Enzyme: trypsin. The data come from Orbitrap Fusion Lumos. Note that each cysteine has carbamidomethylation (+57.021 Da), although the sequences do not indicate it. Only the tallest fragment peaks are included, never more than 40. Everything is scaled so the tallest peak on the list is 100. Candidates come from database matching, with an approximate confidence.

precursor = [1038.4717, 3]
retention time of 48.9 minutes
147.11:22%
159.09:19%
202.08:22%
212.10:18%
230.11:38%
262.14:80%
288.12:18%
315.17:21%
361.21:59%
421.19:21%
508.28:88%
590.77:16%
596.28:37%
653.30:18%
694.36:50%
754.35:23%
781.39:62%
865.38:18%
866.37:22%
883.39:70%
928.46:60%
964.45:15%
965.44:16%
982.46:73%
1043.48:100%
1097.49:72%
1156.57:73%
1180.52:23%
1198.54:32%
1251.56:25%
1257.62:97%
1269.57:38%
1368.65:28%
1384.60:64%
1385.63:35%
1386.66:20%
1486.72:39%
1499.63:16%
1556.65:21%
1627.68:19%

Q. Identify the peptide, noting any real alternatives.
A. NSLSGHGTEVDTADN(deam)GATQTLDFSWFVDK
Confidence in the match: 95%
Other candidates: -

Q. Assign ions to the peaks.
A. 1043.48 y8, 1257.62 y10, 508.28 y4, 262.14 y2, 982.46 b10, 1156.57 y9, 1097.49 b11, 883.39 b9, 1384.60 b14, 781.39 y6, 928.46 y7, 361.21 y3, 694.36 y5, 1486.72 y12, 1269.57 b13, 230.11 internal TQ, 596.28 b6, 1198.54 b12, 1368.65 y11-NH3, 1251.56 b13-H2O, 754.35 b8, 1180.52 y21(2+), 202.08 b2, 147.11 y1, 866.37 b9-NH3, 1556.65 b16, 421.19 internal FSW, 315.17 b3, 159.09 immonium W, 1627.68 b17, 212.10 internal TQ-H2O, 653.30 b7, 288.12 internal GTE, 865.38 b9-H2O, 965.44 b10-NH3, 590.77 b12-H2O(2+), 1499.63 b15, 964.45 b10-H2O